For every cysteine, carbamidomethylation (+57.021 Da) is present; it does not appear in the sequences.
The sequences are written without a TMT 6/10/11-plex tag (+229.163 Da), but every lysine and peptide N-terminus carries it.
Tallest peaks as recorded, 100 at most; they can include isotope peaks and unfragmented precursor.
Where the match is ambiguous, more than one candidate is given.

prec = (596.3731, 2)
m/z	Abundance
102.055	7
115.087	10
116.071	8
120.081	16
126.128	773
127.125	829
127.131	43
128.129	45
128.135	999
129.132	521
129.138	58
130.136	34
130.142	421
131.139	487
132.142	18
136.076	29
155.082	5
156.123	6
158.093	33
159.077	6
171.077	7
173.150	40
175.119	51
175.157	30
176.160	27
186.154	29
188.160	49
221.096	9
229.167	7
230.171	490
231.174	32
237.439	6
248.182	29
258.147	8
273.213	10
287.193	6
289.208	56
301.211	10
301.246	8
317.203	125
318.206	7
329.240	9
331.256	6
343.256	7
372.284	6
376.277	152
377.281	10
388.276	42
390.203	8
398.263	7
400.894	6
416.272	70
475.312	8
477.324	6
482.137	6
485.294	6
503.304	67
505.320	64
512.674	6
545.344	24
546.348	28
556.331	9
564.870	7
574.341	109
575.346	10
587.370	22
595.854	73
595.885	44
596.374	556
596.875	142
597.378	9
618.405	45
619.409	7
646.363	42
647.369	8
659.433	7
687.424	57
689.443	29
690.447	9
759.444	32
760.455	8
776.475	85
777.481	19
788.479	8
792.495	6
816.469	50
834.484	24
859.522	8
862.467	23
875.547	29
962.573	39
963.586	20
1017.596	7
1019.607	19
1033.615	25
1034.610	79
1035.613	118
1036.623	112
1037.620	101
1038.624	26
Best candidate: SVSALEK
Conf.: 99%
Modified residues: only the fixed ones
Formula: C47[13C]8H96N10[15N]2O16
Mass error: +3.4 ppm
Matched intensity: 84%
Cleavages seen: 6 of 6
Ions assigned: 102.055 [imm(E)]; 126.128 [reporter ion]; 127.125 [reporter ion]; 127.131 [reporter ion]; 128.129 [reporter ion]; 128.135 [reporter ion]; 129.132 [reporter ion]; 129.138 [reporter ion]; 130.136 [reporter ion]; 130.142 [reporter ion]; 131.139 [reporter ion]; 132.142 [reporter ion 13C]; 159.077 [internal-SA]; 230.171 [tag ion]; 231.174 [tag ion 13C]; 258.147 [internal-VSA]; 289.208 [a1]; 317.203 [b1]; 318.206 [b1 13C]; 376.277 [y1]; 377.281 [y1 13C]; 388.276 [a2]; 398.263 [b2-18]; 416.272 [b2]; 475.312 [a3]; 485.294 [b3-18]; 503.304 [b3]; 505.320 [y2]; 546.348 [a4]; 556.331 [b4-18]; 574.341 [b4]; 575.346 [b4 13C]; 587.370 [p-18^2]; 596.374 [p^2]; 596.875 [p^2 13C]; 597.378 [p^2 13C2]; 618.405 [y3]; 619.409 [y3 13C]; 659.433 [a5]; 687.424 [b5]; 689.443 [y4]; 690.447 [y4 13C]; 759.444 [y5-17]; 776.475 [y5]; 777.481 [y5 13C]; 788.479 [a6]; 816.469 [b6]; 875.547 [y6]

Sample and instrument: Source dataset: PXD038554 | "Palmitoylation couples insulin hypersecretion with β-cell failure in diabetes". Biological source: Mus musculus. Recorded for this sample: material: pancreatic islets; extract: acyl-RAC palmitoylated protein enrichment. Proteolysis: trypsin. Instrument | Q Exactive HF.